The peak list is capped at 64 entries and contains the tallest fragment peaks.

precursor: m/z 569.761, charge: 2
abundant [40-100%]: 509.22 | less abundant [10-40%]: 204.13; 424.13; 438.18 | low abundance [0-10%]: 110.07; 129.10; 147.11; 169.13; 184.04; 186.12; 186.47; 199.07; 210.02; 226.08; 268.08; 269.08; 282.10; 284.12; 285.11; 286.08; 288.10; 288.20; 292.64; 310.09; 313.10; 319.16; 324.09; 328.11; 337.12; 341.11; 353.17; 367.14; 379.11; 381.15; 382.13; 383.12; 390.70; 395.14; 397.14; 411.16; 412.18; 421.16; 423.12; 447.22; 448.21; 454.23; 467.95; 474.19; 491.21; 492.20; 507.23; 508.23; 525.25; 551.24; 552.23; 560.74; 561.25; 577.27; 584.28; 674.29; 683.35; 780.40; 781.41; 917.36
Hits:
1. ENDPVHGADGK 99%
Mods: none | Calculated mass: 1137.5051 Da | Share of listed intensity explained: 25% | Source protein: Serine protease inhibitor Kazal-type 5 (SPINK5, Q9NQ38) | Species: Homo sapiens | Observed mass: 1137.507 Da | Order not fixed by the main ion series: E1-N2, G7-A8
Assignments:
  147.11 y1+
  204.13 y2+
  319.16 y3+
  447.22 y5+
  584.28 y6+
  292.64 y6++
  683.35 y7+
  780.40 y8+
  390.70 y8++
  448.21 y9++
  129.10 y1-H2O+
  186.12 y2-H2O+
  226.08 b2-H2O+
  341.11 b3-H2O+
  674.29 b6-H2O+
  917.36 b9-H2O+
  560.74 precursor-H2O++
  561.25 precursor-NH3++
  381.15 internal HGAD
  110.07 H immonium

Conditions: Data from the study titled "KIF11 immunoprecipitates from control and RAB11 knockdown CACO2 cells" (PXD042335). Organism of origin: Homo sapiens. Anti-KIF11 immunoprecipitation with protein G agarose; SDS-PAGE, Sypro Ruby/Coomassie staining, gel slices pooled into high and low molecular weight samples; in-gel trypsin digestion, C18 desalting; LC-MS/MS on Q Exactive HF. Recorded for this sample: strain: Caco2; material: cell lysate immunoprecipitate. Peptides were generated by digestion with trypsin. Recorded with HCD fragmentation (instrument: Q Exactive HF).